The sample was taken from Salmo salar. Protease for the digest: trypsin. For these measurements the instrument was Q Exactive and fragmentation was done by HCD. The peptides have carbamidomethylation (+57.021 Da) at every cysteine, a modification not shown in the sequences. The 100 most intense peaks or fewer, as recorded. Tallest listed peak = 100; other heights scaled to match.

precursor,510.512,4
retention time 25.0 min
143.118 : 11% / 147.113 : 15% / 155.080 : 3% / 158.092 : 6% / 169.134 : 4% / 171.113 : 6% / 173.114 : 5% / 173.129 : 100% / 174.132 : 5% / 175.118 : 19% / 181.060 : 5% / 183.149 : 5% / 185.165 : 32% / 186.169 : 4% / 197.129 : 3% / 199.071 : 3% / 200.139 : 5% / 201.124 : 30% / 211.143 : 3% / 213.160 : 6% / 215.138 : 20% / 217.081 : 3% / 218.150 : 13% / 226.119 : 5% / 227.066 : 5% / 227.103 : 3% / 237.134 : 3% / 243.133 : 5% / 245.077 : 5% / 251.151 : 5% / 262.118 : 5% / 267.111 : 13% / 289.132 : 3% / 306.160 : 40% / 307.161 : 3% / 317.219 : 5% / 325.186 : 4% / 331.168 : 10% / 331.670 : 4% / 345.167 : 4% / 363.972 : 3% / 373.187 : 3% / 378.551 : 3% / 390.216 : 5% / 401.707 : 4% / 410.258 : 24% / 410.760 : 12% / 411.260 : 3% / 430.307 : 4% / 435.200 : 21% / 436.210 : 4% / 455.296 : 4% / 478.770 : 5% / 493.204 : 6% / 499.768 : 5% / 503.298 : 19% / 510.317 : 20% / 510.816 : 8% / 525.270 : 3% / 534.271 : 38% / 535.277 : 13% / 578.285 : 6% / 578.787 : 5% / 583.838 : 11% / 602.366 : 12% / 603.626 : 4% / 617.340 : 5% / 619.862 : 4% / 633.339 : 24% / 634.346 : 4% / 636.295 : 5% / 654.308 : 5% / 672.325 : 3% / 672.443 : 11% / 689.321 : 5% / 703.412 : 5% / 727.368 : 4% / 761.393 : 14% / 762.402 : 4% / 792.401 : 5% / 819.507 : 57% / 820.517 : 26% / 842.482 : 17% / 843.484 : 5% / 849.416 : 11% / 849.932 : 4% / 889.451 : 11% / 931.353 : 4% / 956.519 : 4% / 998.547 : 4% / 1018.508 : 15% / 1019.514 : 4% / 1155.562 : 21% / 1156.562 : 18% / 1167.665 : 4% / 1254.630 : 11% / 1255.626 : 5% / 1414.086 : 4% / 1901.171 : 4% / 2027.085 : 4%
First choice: VLEDEAKVHEQQVVEMR
Probability correct: 99%
Could also be: none found
Molecular formula: C86H143N25O30S; Monoisotopic mass: 2038.0153 Da; Explained intensity: 34%; Cleavages seen: 12 of 16; Measured neutral mass: 2038.019 Da
Identified fragments: y1-NH3 = 158.092 | y1 = 175.118 | a2 = 185.165 | a2 isotope = 186.169 | b2 = 213.160 | y2-NH3 = 289.132 | y2 = 306.160 | y2 isotope = 307.161 | y3 = 435.200 | y4 = 534.271 | y4 isotope = 535.277 | y9 2+ = 578.285 | y9 2+ isotope = 578.787 | y5 = 633.339 | y5 isotope = 634.346 | y6 = 761.393 | y6 isotope = 762.402 | y14 2+ = 849.416 | y7 = 889.451 | y8 = 1018.508 | y8 isotope = 1019.514 | y9 = 1155.562 | y9 isotope = 1156.562 | y10 = 1254.630 | y10 isotope = 1255.626